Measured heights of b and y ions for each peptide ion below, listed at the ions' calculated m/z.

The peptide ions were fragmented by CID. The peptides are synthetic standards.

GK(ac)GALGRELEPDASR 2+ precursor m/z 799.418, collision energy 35
228.134	2	b2
262.151	1	y2
285.156	5	b3
333.188	46	y3
341.703	3	b7++
356.193	5	b4
448.215	2	y4
458.722	1	y8++
469.277	2	b5
526.298	2	b6
527.288	9	b10++
536.773	5	y9++
545.268	60	y5
565.283	3	y10++
575.814	3	b11++
621.826	5	y11++
657.344	11	y12++
668.846	8	b13++
674.310	3	y6
682.399	10	b7
685.855	7	y13++
712.362	3	b14++
770.908	5	y14++
787.394	13	y7
811.442	10	b8
916.437	10	y8
924.526	7	b9
1053.569	87	b10
1072.538	12	y9
1150.621	1	b11
1265.648	100	b12
1313.681	3	y12
1336.686	4	b13
1423.718	8	b14

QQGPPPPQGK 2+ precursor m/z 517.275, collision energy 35
360.706	3	y7++
389.216	3	y8++
429.246	11	y4
453.246	4	y9++
508.251	100	b5
526.298	4	y5
605.304	3	b6
623.351	3	y6
720.404	3	y7
777.425	2	y8
887.437	1	b9

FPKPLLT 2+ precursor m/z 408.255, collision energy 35
120.066	17	y1
233.150	8	y2
245.128	6	b2
334.721	74	y6++
348.726	49	b6++
373.223	4	b3
571.381	15	y5
583.360	17	b5
668.434	13	y6
696.444	100	b6

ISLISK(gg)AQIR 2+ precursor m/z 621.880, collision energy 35
175.119	3	y1
201.123	3	b2
288.203	13	y2
314.207	12	b3
365.222	5	y5++
408.738	10	y6++
414.253	1	b7++
416.262	22	y3
427.292	11	b4
465.280	24	y7++
478.282	4	b8++
487.299	42	y4
514.324	13	b5
521.822	54	y8++
534.824	3	b9++
565.338	82	y9++
729.437	27	y5
756.461	23	b6
816.469	100	y6
827.499	14	b7
929.553	27	y7
955.557	11	b8
1042.637	5	y8
1068.641	16	b9
1129.669	1	y9

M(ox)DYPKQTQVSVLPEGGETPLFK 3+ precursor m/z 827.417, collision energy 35
294.181	1	y2
426.133	6	b3
504.318	11	y4
537.777	27	y10++
554.261	4	b9++
594.319	14	y11++
597.777	6	b10++
605.366	4	y5
643.853	1	y12++
647.311	23	b11++
687.369	4	y13++
703.853	71	b12++
734.408	3	y6
736.903	2	y14++
752.379	5	b13++
779.339	5	b6
791.430	8	y7
800.933	1	y15++
816.901	4	b14++
845.411	3	b15++
848.451	7	y8
851.457	2	y16++
873.922	2	b16++
880.387	2	b7
938.443	7	b17++
977.494	3	y9
979.533	3	y18++
988.967	25	b18++
1008.445	2	b8
1074.547	100	y10
1094.036	5	b20++
1107.514	2	b9
1167.570	7	b21++
1187.631	13	y11
1194.546	1	b10
1293.614	6	b11
1373.731	1	y13
1406.698	12	b12

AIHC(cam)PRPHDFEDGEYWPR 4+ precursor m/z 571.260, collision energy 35
175.119	2	y1
185.128	1	b2
229.629	3	y3++
272.172	27	y2
311.161	20	y4++
322.187	3	b3
323.833	2	b8+++
362.175	1	b9+++
375.682	2	y5++
404.193	3	y6++
411.198	4	b10+++
454.212	16	b11+++
458.251	51	y3
461.706	4	y7++
482.218	2	b4
485.245	2	b8++
492.554	14	b12+++
511.561	13	b13+++
516.557	2	y12+++
526.228	2	y8++
542.759	10	b9++
554.576	100	b14+++
599.762	8	y9++
600.941	2	y14+++
608.930	24	b15+++
616.293	4	b10++
621.314	50	y4
657.275	1	y10++
670.957	14	b16+++
680.814	17	b11++
699.971	8	y16+++
703.307	2	b17+++
725.805	1	y11++
735.372	2	b6
738.328	8	b12++
750.357	5	y5
766.839	13	b13++
807.378	4	y6
831.360	88	b14++
832.425	16	b7
912.892	24	b15++
922.405	4	y7

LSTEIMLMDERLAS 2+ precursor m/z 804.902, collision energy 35
290.171	2	y3
411.195	1	y7++
431.214	5	b4
446.272	9	y4
533.257	2	y9++
544.298	10	b5
575.315	12	y5
589.799	2	y10++
654.320	2	y11++
660.320	100	b11++
675.338	12	b6
690.342	30	y6
704.844	4	y12++
716.862	42	b12++
748.360	15	y13++
752.381	68	b13++
788.422	14	b7
821.382	27	y7
919.463	12	b8
934.466	22	y8
1034.490	7	b9
1065.507	28	y9
1163.532	4	b10
1178.591	6	y10
1319.633	18	b11
1432.717	9	b12

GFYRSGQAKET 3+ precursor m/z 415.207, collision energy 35
120.066	3	y1
205.097	8	b2
398.690	3	b7++
438.730	5	y8++
448.240	3	y4
520.262	100	y9++
562.778	6	b10++

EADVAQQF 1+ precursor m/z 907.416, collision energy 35
294.145	6	y2
316.114	2	b3
415.182	4	b4
422.203	15	y3
486.219	8	b5
493.241	20	y4
592.309	7	y5
614.278	46	b6
707.336	13	y6
742.337	100	b7

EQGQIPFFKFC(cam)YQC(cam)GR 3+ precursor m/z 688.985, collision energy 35
520.230	2	y4
538.282	17	b9++
556.273	1	b5
559.747	2	y8++
633.281	3	y9++
683.293	2	y5
706.816	2	y10++
755.342	100	y11++
811.884	16	y12++
843.324	2	y6
875.913	1	y13++
904.424	11	y14++
990.392	1	y7

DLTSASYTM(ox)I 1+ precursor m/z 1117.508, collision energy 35
330.166	3	b3
380.185	34	y3
417.198	2	b4
488.235	8	b5
543.248	44	y4
575.267	15	b6
630.280	87	y5
701.317	30	y6
738.330	48	b7
788.349	56	y7
839.378	82	b8
889.397	61	y8
986.414	100	b9
1002.481	5	y9

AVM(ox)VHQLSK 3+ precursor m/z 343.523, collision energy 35
171.113	13	b2
277.641	2	b5++
306.677	3	y5++
318.148	3	b3
356.211	14	y6++
398.213	2	b7++
429.729	100	y7++
475.287	2	y4
479.263	13	y8++
612.346	2	y5